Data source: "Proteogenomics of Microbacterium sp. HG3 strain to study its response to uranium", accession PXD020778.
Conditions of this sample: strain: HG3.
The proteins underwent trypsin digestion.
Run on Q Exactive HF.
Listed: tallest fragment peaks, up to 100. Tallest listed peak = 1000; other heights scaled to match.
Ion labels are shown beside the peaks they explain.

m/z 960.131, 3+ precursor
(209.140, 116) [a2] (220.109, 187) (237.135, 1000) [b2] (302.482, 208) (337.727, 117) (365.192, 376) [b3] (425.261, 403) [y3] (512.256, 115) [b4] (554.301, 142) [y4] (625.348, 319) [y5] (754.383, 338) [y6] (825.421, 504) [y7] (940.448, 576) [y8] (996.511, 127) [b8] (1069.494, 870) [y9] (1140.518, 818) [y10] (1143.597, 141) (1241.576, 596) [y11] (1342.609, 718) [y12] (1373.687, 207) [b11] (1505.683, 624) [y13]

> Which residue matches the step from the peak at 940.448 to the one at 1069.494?
The separation is 129.046, consistent with glutamate (E) at residue mass 129.043.

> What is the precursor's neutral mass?
By the relation M = (m/z − 1.00728) × 3, M is 2877.371 Da.

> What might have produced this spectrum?
VHQFNKLEMFVYTTAEDAEAEHLR
P(correct): 99%

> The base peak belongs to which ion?
mz=237.135; ion=b2; description=the first 2 residues (VH), charge 1+

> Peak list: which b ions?
b2, b3, b4, b8 and b11.

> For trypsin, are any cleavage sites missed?
The chain stayed uncut after K6, which makes 1.